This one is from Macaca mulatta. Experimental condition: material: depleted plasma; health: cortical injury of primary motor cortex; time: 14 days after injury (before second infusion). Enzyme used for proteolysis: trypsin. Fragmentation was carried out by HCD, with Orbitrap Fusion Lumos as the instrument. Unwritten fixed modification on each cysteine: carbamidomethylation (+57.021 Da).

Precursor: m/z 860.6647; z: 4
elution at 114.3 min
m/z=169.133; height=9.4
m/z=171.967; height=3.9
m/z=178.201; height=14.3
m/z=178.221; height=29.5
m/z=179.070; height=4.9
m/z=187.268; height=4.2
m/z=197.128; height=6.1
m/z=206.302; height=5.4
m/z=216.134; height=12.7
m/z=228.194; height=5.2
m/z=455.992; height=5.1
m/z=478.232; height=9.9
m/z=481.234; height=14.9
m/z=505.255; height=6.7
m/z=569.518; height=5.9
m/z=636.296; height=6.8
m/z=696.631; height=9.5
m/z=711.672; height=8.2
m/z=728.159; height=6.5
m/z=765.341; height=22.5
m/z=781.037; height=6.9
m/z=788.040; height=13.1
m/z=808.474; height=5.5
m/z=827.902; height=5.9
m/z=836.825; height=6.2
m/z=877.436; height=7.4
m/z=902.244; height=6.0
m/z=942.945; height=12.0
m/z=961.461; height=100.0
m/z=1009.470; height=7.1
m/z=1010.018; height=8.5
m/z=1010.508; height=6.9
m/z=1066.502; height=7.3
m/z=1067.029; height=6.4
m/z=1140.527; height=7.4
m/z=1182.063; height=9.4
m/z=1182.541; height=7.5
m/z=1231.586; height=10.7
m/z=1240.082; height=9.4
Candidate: SKFDPSLTQRDSFHLDEQFTVPVEMMQAR (90%)
Mods: none; Chemical formula: C150H231N41O48S2; Share of listed intensity explained: 51%; Cleavages seen: 8 of 28; Neutral mass: 3438.630 Da
Annotation:
505.255 → y4
636.296 → y5
765.341 → y6
961.461 → y8
481.234 → y8++
1140.527 → y19++
216.134 → b2
478.232 → b4
1066.502 → b18++
1182.063 → b20-NH3++
1231.586 → b21-NH3++
169.133 → internal VP-CO
197.128 → internal VP